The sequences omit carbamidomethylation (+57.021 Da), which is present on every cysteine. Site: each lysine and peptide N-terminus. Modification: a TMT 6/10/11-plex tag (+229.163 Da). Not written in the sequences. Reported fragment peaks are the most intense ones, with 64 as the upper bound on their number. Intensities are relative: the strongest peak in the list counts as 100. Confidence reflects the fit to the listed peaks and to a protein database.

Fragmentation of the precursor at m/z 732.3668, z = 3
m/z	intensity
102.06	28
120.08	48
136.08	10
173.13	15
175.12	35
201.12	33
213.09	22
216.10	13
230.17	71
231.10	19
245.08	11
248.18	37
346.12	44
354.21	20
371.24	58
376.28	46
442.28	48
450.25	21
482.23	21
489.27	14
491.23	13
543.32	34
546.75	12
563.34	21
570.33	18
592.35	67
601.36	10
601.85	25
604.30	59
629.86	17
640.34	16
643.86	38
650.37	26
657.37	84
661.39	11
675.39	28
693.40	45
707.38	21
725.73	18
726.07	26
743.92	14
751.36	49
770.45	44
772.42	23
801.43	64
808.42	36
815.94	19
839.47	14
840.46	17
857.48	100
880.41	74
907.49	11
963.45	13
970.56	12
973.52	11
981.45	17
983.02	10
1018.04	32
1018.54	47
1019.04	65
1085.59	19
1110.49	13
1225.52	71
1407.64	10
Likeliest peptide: MQDFETEDISLNTAPVR, 0.50; alternatively MQDFETEDLSLNTAPVR, 0.50
Precursor neutral mass: 2194.079 Da
What each peak is, taking the likeliest candidate:
* 102.06 = immonium E
* 120.08 = immonium F
* 173.13 = internal IS-CO
* 175.12 = y1
* 201.12 = internal IS
* 213.09 = internal ET-H2O
* 216.10 = internal NT
* 230.17 = intact tag
* 231.10 = internal ET
* 245.08 = internal ED
* 346.12 = internal TED
* 354.21 = y3-NH3
* 371.24 = y3
* 442.28 = y4
* 489.27 = b2
* 543.32 = y5
* 604.30 = b3
* 640.34 = y6-NH3
* 657.37 = y6
* 751.36 = b4
* 770.45 = y7
* 839.47 = y8-H2O
* 840.46 = y8-NH3
* 857.48 = y8
* 880.41 = b5
* 963.45 = b6-H2O
* 970.56 = y9
* 981.45 = b6
* 1085.59 = y10
* 1110.49 = b7
* 1225.52 = b8
* 1407.64 = b10-H2O

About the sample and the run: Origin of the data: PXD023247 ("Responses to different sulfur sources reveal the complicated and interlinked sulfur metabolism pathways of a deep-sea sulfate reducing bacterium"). Origin (species): Oceanidesulfovibrio marinus. Conditions of this sample: run type: fraction series; strain: CS1; material: cells. The protease here was trypsin. These are HCD spectra acquired on Q Exactive Plus.